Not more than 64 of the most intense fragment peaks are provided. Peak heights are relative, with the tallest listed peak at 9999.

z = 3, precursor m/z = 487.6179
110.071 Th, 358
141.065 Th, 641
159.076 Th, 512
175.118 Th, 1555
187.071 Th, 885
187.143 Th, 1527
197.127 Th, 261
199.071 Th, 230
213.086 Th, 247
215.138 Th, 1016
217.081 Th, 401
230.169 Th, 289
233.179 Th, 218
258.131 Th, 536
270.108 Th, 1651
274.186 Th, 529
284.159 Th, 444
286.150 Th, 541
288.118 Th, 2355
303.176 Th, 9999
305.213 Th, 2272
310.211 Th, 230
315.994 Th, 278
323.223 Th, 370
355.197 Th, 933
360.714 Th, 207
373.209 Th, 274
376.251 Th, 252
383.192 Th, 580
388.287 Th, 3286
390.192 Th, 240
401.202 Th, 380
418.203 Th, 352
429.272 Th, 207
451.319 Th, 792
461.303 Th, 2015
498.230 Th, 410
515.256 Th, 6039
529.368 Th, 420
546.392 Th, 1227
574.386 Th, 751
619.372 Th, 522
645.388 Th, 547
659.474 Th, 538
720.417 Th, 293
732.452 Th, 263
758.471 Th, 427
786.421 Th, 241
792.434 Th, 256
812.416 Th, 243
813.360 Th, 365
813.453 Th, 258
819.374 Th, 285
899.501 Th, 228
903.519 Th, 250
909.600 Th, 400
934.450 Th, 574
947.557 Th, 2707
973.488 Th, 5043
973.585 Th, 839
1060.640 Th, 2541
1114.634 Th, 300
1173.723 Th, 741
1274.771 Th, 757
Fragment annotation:
| m/z | ion |
|---|---|
| 175.118 | y1+ +R |
| 303.176 | y2+ +Q |
| 418.203 | y3+ +D |
| 515.256 | y4+ +P |
| 258.131 | y4++ |
| 947.557 | y5+ +K[TMTpro] |
| 1060.640 | y6+ +L |
| 1173.723 | y7+ +L |
| 1274.771 | y8+ +T |
| 187.071 | b2+ +AD |
| 288.118 | b3+ +T |
| 401.202 | b4+ +L |
| 286.150 | y2-NH3+ |
| 498.230 | y4-NH3+ |
| 270.108 | b3-H2O+ |
| 383.192 | b4-H2O+ |
| 159.076 | a2+ |
| 373.209 | a4+ |
| 187.143 | internal TL-CO |
| 197.127 | internal TL-H2O |
| 199.071 | internal DT-H2O |
| 213.086 | internal PD |
| 215.138 | internal TL |
| 217.081 | internal DT |
| 546.392 | internal LK[TMTpro] |
| 645.388 | internal K[TMTpro]PD |
| 659.474 | internal LLK[TMTpro] |
| 758.471 | internal LK[TMTpro]PD |
| 305.213 | cleaved tag |
Possible peptides:
  ADTLLK[TMTpro]PDQR (confidence 0.99)
PTMs: a TMTpro tag on K6 | Molecular formula: C57[13C]7H110N16[15N]2O20 | Precursor error: -0.0 ppm | Matched intensity: 65% | Backbone bonds with an ion: 8 of 9 | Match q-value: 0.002 | Measured neutral mass: 1459.832 Da

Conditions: Derived from Mus musculus. Recorded for this sample: strain: C57BL/6J; genotype: wild type; mixed in run: ages 6, 15, 24 and 30 months. Peptides were produced with trypsin as the protease. Mass spectrometer: Orbitrap Fusion Lumos.